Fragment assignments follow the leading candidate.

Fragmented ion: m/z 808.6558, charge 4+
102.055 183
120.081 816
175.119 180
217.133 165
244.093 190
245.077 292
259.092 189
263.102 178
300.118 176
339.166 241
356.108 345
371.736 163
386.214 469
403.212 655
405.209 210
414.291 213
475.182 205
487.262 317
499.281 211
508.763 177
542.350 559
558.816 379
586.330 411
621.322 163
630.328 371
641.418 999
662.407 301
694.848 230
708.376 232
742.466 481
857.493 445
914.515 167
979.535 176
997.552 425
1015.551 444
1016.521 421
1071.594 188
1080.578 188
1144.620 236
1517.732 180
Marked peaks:
175.12 → y1 +R
386.21 → y4 +PGG
487.26 → y5 +T
586.33 → y6 +V
662.41 → b4
979.54 → b7 +TES
1080.58 → b8 +T
102.06 → imm E
120.08 → imm F
Assignment: (tmt)-GYLVTESTPFYGESGGQLGDTGTVVTPGGR
Match confidence: low
Measured neutral mass: 3230.594 Da

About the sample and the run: Organism of origin: Oceanidesulfovibrio marinus. Sample conditions: run type: fraction series; strain: CS1; material: cells. The sample was digested using trypsin. Fragmentation: HCD; instrument: Q Exactive Plus.